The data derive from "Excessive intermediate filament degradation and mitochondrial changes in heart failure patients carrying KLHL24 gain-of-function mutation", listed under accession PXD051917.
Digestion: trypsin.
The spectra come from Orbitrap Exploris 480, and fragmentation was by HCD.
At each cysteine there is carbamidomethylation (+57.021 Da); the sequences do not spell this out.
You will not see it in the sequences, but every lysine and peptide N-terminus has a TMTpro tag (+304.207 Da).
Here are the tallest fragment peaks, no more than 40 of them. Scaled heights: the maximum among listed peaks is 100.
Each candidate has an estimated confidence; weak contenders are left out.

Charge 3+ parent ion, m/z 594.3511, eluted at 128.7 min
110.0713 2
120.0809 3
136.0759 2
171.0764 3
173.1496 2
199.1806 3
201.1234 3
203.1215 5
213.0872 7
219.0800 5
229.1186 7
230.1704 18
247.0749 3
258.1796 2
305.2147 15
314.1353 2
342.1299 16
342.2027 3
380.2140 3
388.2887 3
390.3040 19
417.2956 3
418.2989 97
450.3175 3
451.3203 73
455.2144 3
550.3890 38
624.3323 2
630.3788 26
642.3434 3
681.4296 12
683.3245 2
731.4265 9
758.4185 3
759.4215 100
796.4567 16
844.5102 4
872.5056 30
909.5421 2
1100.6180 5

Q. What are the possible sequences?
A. IPDEIIDMVK
Probability: 99%

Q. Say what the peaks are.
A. {"759.42": "b4", "418.30": "b1", "451.32": "y1", "550.39": "y2", "872.51": "b5", "630.38": "b3", "390.30": "a1", "796.46": "y4", "342.13": "int(PDE)", "305.21": "whole tag", "681.43": "y3", "731.43": "a4", "229.12": "int(ID)", "213.09": "int(PD)", "219.08": "int(DM-CO)", "1100.62": "b7", "844.51": "a5", "342.20": "int(IID)", "247.07": "int(DM)", "455.21": "int(PDEI)", "201.12": "int(ID-CO)", "909.54": "y5", "683.32": "int(PDEIID)"}

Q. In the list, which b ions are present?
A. b1, b3, b4, b5 and b7.

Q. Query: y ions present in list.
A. y1, y2, y3, y4 and y5.